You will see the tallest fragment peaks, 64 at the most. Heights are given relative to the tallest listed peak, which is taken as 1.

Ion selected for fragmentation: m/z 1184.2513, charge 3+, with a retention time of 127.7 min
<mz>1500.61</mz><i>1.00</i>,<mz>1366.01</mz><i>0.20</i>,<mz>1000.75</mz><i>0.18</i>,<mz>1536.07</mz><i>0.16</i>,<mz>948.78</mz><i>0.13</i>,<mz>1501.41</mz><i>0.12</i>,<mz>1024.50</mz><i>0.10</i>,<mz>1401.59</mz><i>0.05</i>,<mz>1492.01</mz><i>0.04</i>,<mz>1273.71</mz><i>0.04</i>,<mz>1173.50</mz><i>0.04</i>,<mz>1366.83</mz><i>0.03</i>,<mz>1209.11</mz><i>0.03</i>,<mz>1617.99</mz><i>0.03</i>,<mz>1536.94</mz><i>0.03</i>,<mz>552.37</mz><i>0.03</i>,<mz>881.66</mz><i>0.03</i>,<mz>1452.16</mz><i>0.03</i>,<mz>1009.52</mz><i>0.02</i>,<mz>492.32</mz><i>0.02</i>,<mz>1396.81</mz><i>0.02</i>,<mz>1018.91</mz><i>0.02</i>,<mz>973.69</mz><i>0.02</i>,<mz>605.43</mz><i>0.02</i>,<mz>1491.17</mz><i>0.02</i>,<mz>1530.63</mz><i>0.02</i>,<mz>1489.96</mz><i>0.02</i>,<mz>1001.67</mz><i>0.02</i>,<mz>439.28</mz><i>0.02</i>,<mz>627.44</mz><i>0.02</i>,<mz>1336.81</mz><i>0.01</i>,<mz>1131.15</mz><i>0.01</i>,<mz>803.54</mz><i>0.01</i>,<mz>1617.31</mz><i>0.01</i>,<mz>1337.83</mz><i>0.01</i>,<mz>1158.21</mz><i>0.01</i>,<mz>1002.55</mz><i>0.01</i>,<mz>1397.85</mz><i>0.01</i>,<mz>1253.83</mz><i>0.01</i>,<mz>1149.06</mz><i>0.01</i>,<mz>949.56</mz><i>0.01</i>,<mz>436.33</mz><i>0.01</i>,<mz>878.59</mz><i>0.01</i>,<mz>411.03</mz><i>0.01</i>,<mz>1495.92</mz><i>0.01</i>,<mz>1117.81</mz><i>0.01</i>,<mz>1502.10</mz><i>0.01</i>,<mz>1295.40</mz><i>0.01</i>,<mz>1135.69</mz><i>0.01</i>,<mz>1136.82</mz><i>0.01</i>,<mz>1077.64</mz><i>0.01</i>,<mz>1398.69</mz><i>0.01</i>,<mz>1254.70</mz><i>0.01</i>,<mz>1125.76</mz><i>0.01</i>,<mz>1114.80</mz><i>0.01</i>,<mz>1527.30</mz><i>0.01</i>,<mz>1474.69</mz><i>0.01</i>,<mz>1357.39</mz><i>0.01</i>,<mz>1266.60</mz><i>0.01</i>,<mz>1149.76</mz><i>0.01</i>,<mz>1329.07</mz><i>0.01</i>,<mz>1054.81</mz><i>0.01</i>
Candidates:
#1 LGFYAPTAGQEASQLASQ[+0.9840]YALEKEDYILPGYR (favoured)
#2 LGFYAPTAGQEASQ[+0.9840]LASQYALEKEDYILPGYR (outside chance)
Assigned peaks (first sequence):
<mz>1500.61</mz><i>1.00</i> [y27^2+],<mz>1366.01</mz><i>0.20</i> [y24^2+],<mz>1000.75</mz><i>0.18</i> [y27^3+ or y17-17^2+],<mz>1536.07</mz><i>0.16</i> [y28^2+],<mz>948.78</mz><i>0.13</i> [?],<mz>1501.41</mz><i>0.12</i> [?],<mz>1024.50</mz><i>0.10</i> [y28^3+],<mz>1401.59</mz><i>0.05</i> [y25^2+],<mz>1492.01</mz><i>0.04</i> [?],<mz>1273.71</mz><i>0.04</i> [?],<mz>1173.50</mz><i>0.04</i> [y20^2+],<mz>1366.83</mz><i>0.03</i> [?],<mz>1209.11</mz><i>0.03</i> [?],<mz>1617.99</mz><i>0.03</i> [?],<mz>1536.94</mz><i>0.03</i> [?],<mz>552.37</mz><i>0.03</i> [b5],<mz>881.66</mz><i>0.03</i> [y7],<mz>1452.16</mz><i>0.03</i> [y26^2+],<mz>1009.52</mz><i>0.02</i> [?],<mz>492.32</mz><i>0.02</i> [y4],<mz>1396.81</mz><i>0.02</i> [?],<mz>1018.91</mz><i>0.02</i> [?],<mz>973.69</mz><i>0.02</i> [y16^2+],<mz>605.43</mz><i>0.02</i> [y5],<mz>1491.17</mz><i>0.02</i> [?],<mz>1530.63</mz><i>0.02</i> [?],<mz>1489.96</mz><i>0.02</i> [?],<mz>1001.67</mz><i>0.02</i> [?],<mz>439.28</mz><i>0.02</i> [?],<mz>627.44</mz><i>0.02</i> [?],<mz>1336.81</mz><i>0.01</i> [?],<mz>1131.15</mz><i>0.01</i> [?],<mz>803.54</mz><i>0.01</i> [?],<mz>1617.31</mz><i>0.01</i> [?],<mz>1337.83</mz><i>0.01</i> [?],<mz>1158.21</mz><i>0.01</i> [?],<mz>1002.55</mz><i>0.01</i> [?],<mz>1397.85</mz><i>0.01</i> [?],<mz>1253.83</mz><i>0.01</i> [?],<mz>1149.06</mz><i>0.01</i> [?],<mz>949.56</mz><i>0.01</i> [?],<mz>436.33</mz><i>0.01</i> [?],<mz>878.59</mz><i>0.01</i> [?],<mz>411.03</mz><i>0.01</i> [?],<mz>1495.92</mz><i>0.01</i> [?],<mz>1117.81</mz><i>0.01</i> [?],<mz>1502.10</mz><i>0.01</i> [?],<mz>1295.40</mz><i>0.01</i> [?],<mz>1135.69</mz><i>0.01</i> [?],<mz>1136.82</mz><i>0.01</i> [?],<mz>1077.64</mz><i>0.01</i> [?],<mz>1398.69</mz><i>0.01</i> [?],<mz>1254.70</mz><i>0.01</i> [?],<mz>1125.76</mz><i>0.01</i> [?],<mz>1114.80</mz><i>0.01</i> [?],<mz>1527.30</mz><i>0.01</i> [?],<mz>1474.69</mz><i>0.01</i> [?],<mz>1357.39</mz><i>0.01</i> [?],<mz>1266.60</mz><i>0.01</i> [?],<mz>1149.76</mz><i>0.01</i> [?],<mz>1329.07</mz><i>0.01</i> [?],<mz>1054.81</mz><i>0.01</i> [?]

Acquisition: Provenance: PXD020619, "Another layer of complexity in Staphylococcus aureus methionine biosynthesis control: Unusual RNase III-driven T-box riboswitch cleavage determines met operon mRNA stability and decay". Sample origin: Staphylococcus aureus subsp. aureus str. Newman. Recorded for this sample: strain: Newman; material: cells; medium: chemically defined medium without methionine; treatment: methionine addition after methionine deprivation; dose: 10 mM methionine; time: 60 min after methionine addition; method: Orbitrap Elite, label-free. Proteolysis: trypsin. Note that fragmentation was by CID. Fragment m/z values are accurate only to about 0.5.